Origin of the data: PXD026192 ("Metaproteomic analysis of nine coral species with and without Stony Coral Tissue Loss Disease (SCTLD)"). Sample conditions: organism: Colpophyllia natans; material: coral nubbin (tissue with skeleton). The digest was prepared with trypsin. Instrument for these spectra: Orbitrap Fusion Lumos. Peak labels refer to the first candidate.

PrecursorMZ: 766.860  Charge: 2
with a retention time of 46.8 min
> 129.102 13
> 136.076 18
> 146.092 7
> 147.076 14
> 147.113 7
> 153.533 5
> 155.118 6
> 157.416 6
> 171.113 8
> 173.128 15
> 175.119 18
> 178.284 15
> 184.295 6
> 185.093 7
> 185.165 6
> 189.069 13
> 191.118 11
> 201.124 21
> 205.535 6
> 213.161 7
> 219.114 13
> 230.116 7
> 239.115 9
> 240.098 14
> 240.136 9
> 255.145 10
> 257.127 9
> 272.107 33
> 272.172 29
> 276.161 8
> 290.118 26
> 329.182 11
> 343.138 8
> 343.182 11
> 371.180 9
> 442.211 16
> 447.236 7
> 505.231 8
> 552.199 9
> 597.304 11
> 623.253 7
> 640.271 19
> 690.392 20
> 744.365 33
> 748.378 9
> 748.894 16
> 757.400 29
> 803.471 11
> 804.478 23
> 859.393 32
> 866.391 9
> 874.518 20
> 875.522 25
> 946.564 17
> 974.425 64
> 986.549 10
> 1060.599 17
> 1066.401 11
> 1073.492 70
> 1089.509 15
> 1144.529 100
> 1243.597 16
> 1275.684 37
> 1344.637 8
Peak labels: 136.076 (immonium Y) | 171.113 (int(VA)) | 173.128 (int(TV-28)) | 175.119 (y1) | 189.069 (b2) | 201.124 (int(TV)) | 272.107 (b3-18) | 290.118 (b3) | 329.182 (int(GTVA)) | 371.180 (b4-18) | 442.211 (b5-18) | 597.304 (y5) | 744.365 (y6) | 859.393 (y7) | 974.425 (y8) | 1073.492 (y9) | 1144.529 (y10) | 1243.597 (y11) | 1344.637 (y12)
Possible sequences:
- MGTVAVDDFYTGTR	almost certain
Formula: C66H101N17O23S
Monoisotopic mass: 1531.6977 Da
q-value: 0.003
Specificity: one end was not made by the enzyme
Order not shown by the fragments: M1-G2, Y10-T13